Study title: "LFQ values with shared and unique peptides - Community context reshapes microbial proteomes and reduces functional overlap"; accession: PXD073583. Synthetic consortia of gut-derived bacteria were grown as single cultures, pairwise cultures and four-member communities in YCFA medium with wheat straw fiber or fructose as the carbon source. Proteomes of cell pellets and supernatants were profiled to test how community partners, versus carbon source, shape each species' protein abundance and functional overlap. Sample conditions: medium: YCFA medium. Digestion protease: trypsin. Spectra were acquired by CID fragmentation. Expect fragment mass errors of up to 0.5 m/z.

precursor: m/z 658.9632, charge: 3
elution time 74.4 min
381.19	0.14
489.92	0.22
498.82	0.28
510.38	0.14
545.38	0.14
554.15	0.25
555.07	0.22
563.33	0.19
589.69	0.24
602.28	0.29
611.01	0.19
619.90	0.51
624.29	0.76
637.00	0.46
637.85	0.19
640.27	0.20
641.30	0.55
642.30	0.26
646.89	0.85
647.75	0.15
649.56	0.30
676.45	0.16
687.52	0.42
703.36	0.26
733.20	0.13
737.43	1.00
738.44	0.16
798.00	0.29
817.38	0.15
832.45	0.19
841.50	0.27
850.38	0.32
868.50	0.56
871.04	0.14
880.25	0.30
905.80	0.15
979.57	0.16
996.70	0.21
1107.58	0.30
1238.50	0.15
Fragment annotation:
381.19  y3
498.82  y8++
510.38  y4
545.38  b9-H2O++
563.33  y9++
602.28  b5
611.01  b10-H2O++
619.90  b10++
624.29  y5
637.00  y10++
676.45  b11++
687.52  y11++
703.36  b6
737.43  y6
738.44  y6 13C
798.00  b13++
832.45  b14-H2O++ or b7-H2O
841.50  b14++
850.38  b7
868.50  y7
871.04  y14-H2O++
880.25  y14++
979.57  b8 or y8-NH3
1107.58  b9 or y9-H2O
1238.50  b10
Sequence: SEQEQTFEQMLNESFK
Reliability: firm, 99%
Formula: C84H127N21O32S
Share of listed intensity explained: 66%
Cleavages seen: 11 of 15
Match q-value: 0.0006
Protein match: Small subunit ribosomal protein S1 (SAMN02745229_03722, A0A1M6EGE7)
Protein positions: 2-17
Protein's organism: Butyrivibrio fibrisolvens